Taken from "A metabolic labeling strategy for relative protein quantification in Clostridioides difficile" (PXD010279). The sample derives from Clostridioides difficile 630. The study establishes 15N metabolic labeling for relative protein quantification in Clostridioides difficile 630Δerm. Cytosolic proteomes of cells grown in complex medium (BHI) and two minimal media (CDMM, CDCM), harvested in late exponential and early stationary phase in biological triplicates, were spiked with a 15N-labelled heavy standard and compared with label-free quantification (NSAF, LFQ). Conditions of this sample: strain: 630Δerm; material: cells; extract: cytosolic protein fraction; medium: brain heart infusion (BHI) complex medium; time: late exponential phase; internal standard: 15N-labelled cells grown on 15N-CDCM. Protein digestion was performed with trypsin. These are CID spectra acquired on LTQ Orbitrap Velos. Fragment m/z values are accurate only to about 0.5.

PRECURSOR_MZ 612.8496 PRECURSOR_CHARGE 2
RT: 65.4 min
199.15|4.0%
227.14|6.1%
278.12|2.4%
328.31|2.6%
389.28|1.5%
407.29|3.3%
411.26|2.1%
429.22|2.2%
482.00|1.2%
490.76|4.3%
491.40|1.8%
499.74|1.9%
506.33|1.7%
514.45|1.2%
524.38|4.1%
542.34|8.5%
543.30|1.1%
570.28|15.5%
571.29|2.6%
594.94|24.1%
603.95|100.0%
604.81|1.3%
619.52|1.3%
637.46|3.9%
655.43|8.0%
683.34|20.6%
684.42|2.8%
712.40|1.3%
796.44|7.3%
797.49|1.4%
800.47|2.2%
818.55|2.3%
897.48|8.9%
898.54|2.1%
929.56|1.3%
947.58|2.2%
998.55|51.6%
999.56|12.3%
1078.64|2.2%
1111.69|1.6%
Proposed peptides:
1. ILTTLLYEMK [99%]
Chemical formula: C57H97N11O16S | Calculated monoisotopic mass: 1223.6835 Da | Error: +0.9 ppm | Bond coverage: 8 of 9 | Precursor neutral mass: 1223.685 Da | Order taken from the database: none
Labelled peaks:
199.15|4.0% a2+
227.14|6.1% b2+
278.12|2.4% y2+
328.31|2.6% b3+
389.28|1.5% none
407.29|3.3% y3+
411.26|2.1% b4-H2O+
429.22|2.2% b4+
482.00|1.2% none
490.76|4.3% y8-H2O++
491.40|1.8% none
499.74|1.9% none
506.33|1.7% none
514.45|1.2% none
524.38|4.1% b5-H2O+
542.34|8.5% b5+
543.30|1.1% b5+ isotope
570.28|15.5% y4+
571.29|2.6% y4+ isotope
594.94|24.1% none
603.95|100.0% parent-H2O++
604.81|1.3% none
619.52|1.3% none
637.46|3.9% b6-H2O+
655.43|8.0% b6+
683.34|20.6% y5+
684.42|2.8% y5+ isotope
712.40|1.3% none
796.44|7.3% y6+
797.49|1.4% y6+ isotope
800.47|2.2% b7-H2O+
818.55|2.3% b7+
897.48|8.9% y7+
898.54|2.1% y7+ isotope
929.56|1.3% b8-H2O+
947.58|2.2% b8+
998.55|51.6% y8+
999.56|12.3% y8+ isotope
1078.64|2.2% b9+
1111.69|1.6% none